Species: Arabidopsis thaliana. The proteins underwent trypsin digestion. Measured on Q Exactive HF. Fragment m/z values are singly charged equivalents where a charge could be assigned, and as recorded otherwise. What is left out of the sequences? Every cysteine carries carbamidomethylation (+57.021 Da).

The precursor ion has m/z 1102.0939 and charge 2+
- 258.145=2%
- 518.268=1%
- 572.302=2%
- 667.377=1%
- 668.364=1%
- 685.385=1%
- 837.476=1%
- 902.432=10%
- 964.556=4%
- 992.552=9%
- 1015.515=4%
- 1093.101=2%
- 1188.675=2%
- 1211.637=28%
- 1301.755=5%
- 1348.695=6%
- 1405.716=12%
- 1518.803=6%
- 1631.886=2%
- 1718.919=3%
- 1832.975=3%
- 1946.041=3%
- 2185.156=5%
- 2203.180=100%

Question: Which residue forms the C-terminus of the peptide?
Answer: R, arginine.

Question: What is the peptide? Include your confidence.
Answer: SAVLNSLIGHPVLPTGENGATR
Confidence: confident
Runners-up: nothing close

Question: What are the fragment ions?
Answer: 258.145 -> b3, 518.268 -> y5, 572.302 -> b6, 667.377 -> b7-18, 668.364 -> b7-17, 685.385 -> b7, 837.476 -> b9-18, 902.432 -> y9, 964.556 -> a10, 992.552 -> b10, 1015.515 -> y10, 1188.675 -> b12, 1211.637 -> y12, 1301.755 -> b13, 1348.695 -> y13, 1405.716 -> y14, 1518.803 -> y15, 1631.886 -> y16, 1718.919 -> y17, 1832.975 -> y18, 1946.041 -> y19, 2203.180 -> p

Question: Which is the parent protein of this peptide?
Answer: Dynamin-2A (DRP2A, Q9SE83), residues 52 to 73; number of other genes with the same peptide: 7.

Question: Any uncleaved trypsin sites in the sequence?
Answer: No.

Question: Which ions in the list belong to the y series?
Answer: y5, y9, y10, y12, y13, y14, y15, y16, y17, y18 and y19.

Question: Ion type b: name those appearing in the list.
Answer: b3, b6, b7, b10, b12 and b13.